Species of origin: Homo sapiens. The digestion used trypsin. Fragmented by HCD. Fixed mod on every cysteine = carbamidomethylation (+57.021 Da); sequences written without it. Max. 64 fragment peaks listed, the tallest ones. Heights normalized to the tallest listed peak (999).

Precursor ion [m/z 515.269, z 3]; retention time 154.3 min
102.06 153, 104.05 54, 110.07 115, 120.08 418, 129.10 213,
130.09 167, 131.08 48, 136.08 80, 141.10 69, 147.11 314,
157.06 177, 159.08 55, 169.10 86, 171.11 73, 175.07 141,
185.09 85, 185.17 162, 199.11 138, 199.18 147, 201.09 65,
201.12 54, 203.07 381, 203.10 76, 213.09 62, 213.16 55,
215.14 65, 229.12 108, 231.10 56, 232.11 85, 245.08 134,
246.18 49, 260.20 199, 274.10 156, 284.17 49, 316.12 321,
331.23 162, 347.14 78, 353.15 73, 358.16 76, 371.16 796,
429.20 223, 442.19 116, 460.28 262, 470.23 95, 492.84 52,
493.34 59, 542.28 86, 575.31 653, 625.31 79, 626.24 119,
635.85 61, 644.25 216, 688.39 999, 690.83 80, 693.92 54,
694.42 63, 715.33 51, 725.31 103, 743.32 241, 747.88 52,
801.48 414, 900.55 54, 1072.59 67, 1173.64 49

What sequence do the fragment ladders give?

At charge 3+, a precursor m/z of 515.269 gives a neutral mass of 1542.785 Da.

y series from the C-terminal end, starting value H2O + H+ (19.018):
y1 147.11: +128.09 = K
y2 260.20: +113.09 = L/I
y3 331.23: +71.03 = A
y4 460.28: +129.05 = E
y5 575.31: +115.03 = D
y6 688.39: +113.08 = L/I
y7 801.48: +113.09 = L/I
y8 900.55: +99.07 = V
y10 1072.59: +172.04 = a gap that could be D + G
y11 1173.64: +101.05 = T
Difference between MH+ and the last y ion: 370.15 = a gap that this step does not resolve

b ladder, read from the N-terminal end, beginning with a proton (1.007):
b2 203.07: +202.06 = a gap that could be A + M, or D + S
b3 274.10: +71.03 = A
b4 371.16: +97.06 = P
b 644.25: +273.09 = a gap that this step does not resolve
b 743.32: +99.07 = V

So far the sequence reads <gap 202.06>APT<gap 172.04>VLLDEALK, with masses in place of the unread parts. Mass does not tell L from I, so L stands for either.

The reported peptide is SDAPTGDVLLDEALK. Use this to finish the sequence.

202.06 = SD (calculated 202.059)
172.04 = GD (calculated 172.048)
The peptide's calculated mass is 1542.778 Da.

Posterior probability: 99%
Peak assignments: 102.06: imm E, 129.10: y1-18, 130.09: y1-17, 131.08: int(TG-28), 141.10: int(AP-28), 147.11: y1, 159.08: int(TG), 169.10: int(AP), 171.11: int(PT-28), 175.07: a2, 185.17: int(VL-28), 199.11: int(PT), 201.09: int(EA), 201.12: int(LD-28), 203.07: b2, 213.16: int(VL), 229.12: int(LD), 245.08: int(DE), 260.20: y2, 274.10: b3, 316.12: int(DEA), 331.23: y3, 353.15: b4-18, 358.16: int(LDE), 371.16: b4, 429.20: int(LDEA), 460.28: y4, 470.23: int(PTGDV), 575.31: y5, 626.24: b7-18, 635.85: y12^2, 644.25: b7, 688.39: y6, 715.33: a8, 725.31: b8-18, 743.32: b8, 801.48: y7, 900.55: y8, 1072.59: y10, 1173.64: y11